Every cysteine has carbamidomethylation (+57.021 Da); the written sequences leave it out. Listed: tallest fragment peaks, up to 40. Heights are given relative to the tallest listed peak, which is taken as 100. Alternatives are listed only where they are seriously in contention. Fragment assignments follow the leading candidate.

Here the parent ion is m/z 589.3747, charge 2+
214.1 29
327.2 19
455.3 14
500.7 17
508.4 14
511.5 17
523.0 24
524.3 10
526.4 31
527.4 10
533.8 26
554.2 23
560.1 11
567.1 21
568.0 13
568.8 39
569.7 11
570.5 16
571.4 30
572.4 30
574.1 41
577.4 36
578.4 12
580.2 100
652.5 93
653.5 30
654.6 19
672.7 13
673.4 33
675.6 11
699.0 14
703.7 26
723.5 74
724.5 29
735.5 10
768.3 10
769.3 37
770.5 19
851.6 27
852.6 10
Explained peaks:
652.5  y6
526.4  b5
508.4  b5-H2O
214.1  a2
580.2  precursor-H2O 2+
527.4  b5 isotope
653.5  y6 isotope
Likeliest peptide: LKVKGPPSVPR
Probability: 0.60
Measured neutral mass: 1176.735 Da

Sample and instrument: Sample: Mus musculus. Sample conditions: strain: C57BL/6J; material: soleus muscle; treatment: hypergravity. Digestion enzyme: trypsin. What were the spectra measured on? LTQ Orbitrap Elite. Expect fragment mass errors of up to 0.5 m/z.